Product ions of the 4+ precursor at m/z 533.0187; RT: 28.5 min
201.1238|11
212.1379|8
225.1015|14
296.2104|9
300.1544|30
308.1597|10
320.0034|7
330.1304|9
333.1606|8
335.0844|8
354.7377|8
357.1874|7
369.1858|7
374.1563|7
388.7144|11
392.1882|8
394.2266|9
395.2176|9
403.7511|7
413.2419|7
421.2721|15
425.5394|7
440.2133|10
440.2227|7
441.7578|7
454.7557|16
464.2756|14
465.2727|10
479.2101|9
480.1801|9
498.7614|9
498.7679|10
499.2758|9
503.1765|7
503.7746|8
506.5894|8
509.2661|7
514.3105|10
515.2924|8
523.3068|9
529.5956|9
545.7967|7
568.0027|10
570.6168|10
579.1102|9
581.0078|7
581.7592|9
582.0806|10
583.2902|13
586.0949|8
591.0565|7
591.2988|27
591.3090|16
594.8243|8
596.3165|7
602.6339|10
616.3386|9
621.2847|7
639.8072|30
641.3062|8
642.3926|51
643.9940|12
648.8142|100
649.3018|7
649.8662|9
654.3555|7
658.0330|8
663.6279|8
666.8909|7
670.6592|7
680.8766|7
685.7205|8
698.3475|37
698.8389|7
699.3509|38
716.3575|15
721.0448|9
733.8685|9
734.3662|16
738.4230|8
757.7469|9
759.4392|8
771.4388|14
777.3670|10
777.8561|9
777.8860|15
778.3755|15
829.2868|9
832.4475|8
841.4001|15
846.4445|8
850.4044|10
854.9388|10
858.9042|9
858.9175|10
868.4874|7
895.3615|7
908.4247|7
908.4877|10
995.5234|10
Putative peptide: ALDIYSAVDDASHEKELPR (confidence 0.99)
PTMs: none | Elemental formula: C92H145N25O33 | Intensity explained: 36% | Bonds covered: 11 of 18 | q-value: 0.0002 | Protein match: Cocaine- and amphetamine-regulated transcript protein (Cartpt, P56388) | Observed mass: 2128.046 Da
Explained peaks:
ion	m/z
y11^2	648.8142
y5	642.3926
y12^2	698.3475
b3	300.1544
y11-H2O^2	639.8072
y10^2	591.2988
y7^2	454.7557
b7	734.3662
b7-H2O	716.3575
y6	771.4388
y14^2	777.3670
y15^2	858.9175
y8	995.5234
y15-NH3^2	850.4044
y7	908.4877
int VDD	330.1304
int DIYS	479.2101
y13^2	733.8685
b4	413.2419

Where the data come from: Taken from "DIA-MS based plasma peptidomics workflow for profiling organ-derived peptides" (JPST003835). In terms of species, the sample is from Mus musculus. Sample conditions: material: cerebellum; extract: endogenous peptide extract. No digest: the peptides were measured without adding a protease. Note that the instrument was timsTOF HT.